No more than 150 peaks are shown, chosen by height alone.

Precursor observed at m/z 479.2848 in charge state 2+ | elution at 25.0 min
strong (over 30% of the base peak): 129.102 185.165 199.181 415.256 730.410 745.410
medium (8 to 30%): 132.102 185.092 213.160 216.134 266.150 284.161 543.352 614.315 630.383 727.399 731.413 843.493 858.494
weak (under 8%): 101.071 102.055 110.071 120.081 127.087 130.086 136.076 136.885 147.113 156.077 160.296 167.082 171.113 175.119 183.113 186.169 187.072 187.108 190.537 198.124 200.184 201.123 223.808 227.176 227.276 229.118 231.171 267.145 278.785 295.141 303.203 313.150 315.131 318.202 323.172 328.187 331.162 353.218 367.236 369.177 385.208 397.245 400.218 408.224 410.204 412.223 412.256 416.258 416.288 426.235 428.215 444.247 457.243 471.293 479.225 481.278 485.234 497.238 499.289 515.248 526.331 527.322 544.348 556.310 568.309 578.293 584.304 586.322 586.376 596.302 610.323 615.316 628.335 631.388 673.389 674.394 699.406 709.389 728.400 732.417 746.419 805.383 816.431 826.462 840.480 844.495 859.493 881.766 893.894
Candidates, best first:
1. VLDSKPSVL | 0.99
Formula: C43H76N10O14
Theoretical neutral mass: 956.5542 Da
Precursor mass error: +0.8 ppm
Bond coverage: 8 of 8
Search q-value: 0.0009
Specificity: one end was not made by the enzyme
Peaks accounted for: 132.102 y(1) | 231.171 y(2) | 318.202 y(3) | 415.256 y(4) | 543.352 y(5) | 630.383 y(6) | 745.410 y(7) | 858.494 y(8) | 213.160 b(2) | 328.187 b(3) | 727.399 b(7) | 826.462 b(8) | 397.245 y(4)-H2O | 840.480 y(8)-H2O | 709.389 b(7)-H2O | 185.165 a(2) | 699.406 a(7) | 167.082 int(PS-H2O) | 185.092 int(PS) | 187.108 int(SV) | 198.124 int(SK-H2O) | 201.123 int(LD-CO) | 216.134 int(SK) | 229.118 int(LD) | 266.150 int(PSV-H2O) | 284.161 int(PSV) | 313.150 int(DSK-H2O) | 331.162 int(DSK) | 400.218 int(SKPS) | 412.256 int(KPSV) | 428.215 int(DSKP) | 444.247 int(LDSK) | 186.169 a(2)+i | 416.258 y(4)+i | 631.388 y(6)+i | 728.400 b(7)+i | 746.419 y(7)+i | 859.493 y(8)+i

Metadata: Digestion of the proteins employed trypsin. MS2 fragmentation method: HCD.